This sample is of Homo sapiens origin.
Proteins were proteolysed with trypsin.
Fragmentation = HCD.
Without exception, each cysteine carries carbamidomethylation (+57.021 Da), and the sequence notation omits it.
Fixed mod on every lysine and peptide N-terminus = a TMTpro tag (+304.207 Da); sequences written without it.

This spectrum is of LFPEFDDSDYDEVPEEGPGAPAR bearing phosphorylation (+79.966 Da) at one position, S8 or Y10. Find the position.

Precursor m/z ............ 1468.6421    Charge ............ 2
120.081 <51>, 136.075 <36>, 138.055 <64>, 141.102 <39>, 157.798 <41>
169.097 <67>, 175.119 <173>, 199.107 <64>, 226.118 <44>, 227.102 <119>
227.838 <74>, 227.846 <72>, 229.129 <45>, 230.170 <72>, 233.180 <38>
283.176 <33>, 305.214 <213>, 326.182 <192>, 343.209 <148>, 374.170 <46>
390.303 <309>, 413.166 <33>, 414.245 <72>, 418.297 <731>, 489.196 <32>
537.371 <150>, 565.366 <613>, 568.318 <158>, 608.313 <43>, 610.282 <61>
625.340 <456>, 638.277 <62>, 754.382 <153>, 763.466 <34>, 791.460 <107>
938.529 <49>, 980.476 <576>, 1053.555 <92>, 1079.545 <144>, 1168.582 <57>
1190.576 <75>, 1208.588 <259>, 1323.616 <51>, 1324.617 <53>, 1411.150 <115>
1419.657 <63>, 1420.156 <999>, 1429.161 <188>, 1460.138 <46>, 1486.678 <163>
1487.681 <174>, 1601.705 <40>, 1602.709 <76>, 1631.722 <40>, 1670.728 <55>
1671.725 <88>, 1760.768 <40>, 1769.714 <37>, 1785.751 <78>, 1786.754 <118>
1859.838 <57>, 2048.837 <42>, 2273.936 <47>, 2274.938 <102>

ion(s): y14 at 1486.678 and y15 at 1601.705 | fits: S8 | does not fit: Y10. Site assignment: S8 (LFPEFDDS[Phospho]DYDEVPEEGPGAPAR).

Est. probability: 0.99
Assigned peaks: 418.297: b1, 565.366: b2, 980.476: y10, 625.340: y7, 390.303: a1, 1208.588: y12, 305.214: intact tag, 326.182: y3-NH3, 1487.681: y14 isotope, 175.119: y1, 1486.678: y14, 568.318: y6, 754.382: y8, 537.371: a2, 343.209: y3, 1079.545: y11, 227.102: int(PE), 1786.754: y17-H3PO4 isotope, 791.460: b4, 2274.938: y21-H3PO4 isotope, 1053.555: b6, 1671.725: y16-H3PO4 isotope, 1785.751: y17-H3PO4, 1602.709: y15 isotope, 1190.576: y12-H2O, 414.245: y4, 169.097: int(AP), 199.107: int(PE-CO), 1419.657: precursor-H3PO4++, 1168.582: b7, 1670.728: y16-H3PO4, 1324.617: y13 isotope, 1323.616: y13, 120.081: immonium F, 938.529: b5, 2273.936: y21-H3PO4, 1460.138: precursor-NH3++, 374.170: int(FPE), 229.129: y2-NH3, 226.118: int(PGA), 608.313: y7-NH3, 1601.705: y15, 141.102: int(AP-CO), 136.075: immonium Y, 763.466: a4, 413.166: int(PEEG), 489.196: int(PEFD)